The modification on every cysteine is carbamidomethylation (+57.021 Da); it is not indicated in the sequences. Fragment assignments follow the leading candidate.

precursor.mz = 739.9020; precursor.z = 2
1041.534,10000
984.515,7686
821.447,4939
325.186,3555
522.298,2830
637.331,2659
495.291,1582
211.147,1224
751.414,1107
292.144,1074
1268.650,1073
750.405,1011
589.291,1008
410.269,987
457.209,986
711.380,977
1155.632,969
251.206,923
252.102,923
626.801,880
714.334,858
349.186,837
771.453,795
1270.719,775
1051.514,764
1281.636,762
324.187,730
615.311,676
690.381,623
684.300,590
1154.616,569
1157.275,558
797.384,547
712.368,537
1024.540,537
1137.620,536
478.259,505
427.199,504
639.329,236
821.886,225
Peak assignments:
- 1041.534: y9
- 984.515: y8
- 821.447: y7
- 325.186: b3
- 522.298: y4
- 637.331: y5
- 495.291: b5
- 211.147: b2
- 1268.650: y11
- 750.405: y6
- 711.380: b7-18
- 1154.616: y10
- 712.368: b7-17
- 478.259: b5-17
ID: (+26)-ALNLGYALDYALR (0.85)
Theoretical neutral mass: 1477.7929 Da
Intensity explained: 67%
Cleavages seen: 8 of 12
Neutral mass: 1477.789 Da

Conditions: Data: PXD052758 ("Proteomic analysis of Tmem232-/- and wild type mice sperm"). The biological material was derived from Mus musculus. The sample was digested using trypsin. The instrument used was timsTOF Pro. Processing: isotope clusters collapsed and converted to charge 1; other peaks left as measured.